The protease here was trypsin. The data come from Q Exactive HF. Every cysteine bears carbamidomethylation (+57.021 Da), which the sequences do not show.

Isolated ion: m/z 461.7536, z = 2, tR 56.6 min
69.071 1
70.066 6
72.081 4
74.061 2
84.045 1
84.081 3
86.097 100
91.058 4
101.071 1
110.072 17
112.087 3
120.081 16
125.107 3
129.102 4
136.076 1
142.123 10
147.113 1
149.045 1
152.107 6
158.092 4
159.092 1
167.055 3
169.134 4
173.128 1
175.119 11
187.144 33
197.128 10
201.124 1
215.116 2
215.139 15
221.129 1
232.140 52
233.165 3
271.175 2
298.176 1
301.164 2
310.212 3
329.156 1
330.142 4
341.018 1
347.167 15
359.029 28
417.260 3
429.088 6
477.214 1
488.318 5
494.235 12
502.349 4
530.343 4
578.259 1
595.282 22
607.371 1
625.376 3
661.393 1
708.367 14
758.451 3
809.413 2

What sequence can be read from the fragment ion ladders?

Since the precursor at m/z 461.7536 has charge 2+, its neutral mass is 921.493 Da.

Beginning at water plus a proton (19.018), read the y ions from the C-terminus:
y1 175.119: +156.101 = R
y2 232.140: +57.021 = G
y3 347.167: +115.027 = maybe D
y4 494.235: +147.068 = F
y5 595.282: +101.047 = T
y6 708.367: +113.085 = L/I
y7 809.413: +101.046 = T
Last y ion to whole peptide (MH+): 113.09 = L/I

Result: LTLTF[gap 115.027]GR, incomplete where a mass is shown. L is written for L/I.

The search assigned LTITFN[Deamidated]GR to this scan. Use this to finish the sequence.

115.027: N[Deamidated], 115.027 by calculation
Its calculated mass is 921.492 Da, and the precursor gives 921.493.

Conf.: 0.99
Peak assignments: Imm-T 74.061 | Imm-L/I 86.097 | Imm-R-17 112.087 | Imm-F 120.081 | y1-17 158.092 | y1 175.119 | a2 187.144 | b2-18 197.128 | y2-17 215.116 | b2 215.139 | y2 232.140 | b3-18 310.212 | y3-18 329.156 | y3-17 330.142 | y3 347.167 | y4-17 477.214 | y4 494.235 | y5-17 578.259 | y5 595.282 | y6 708.367 | y7 809.413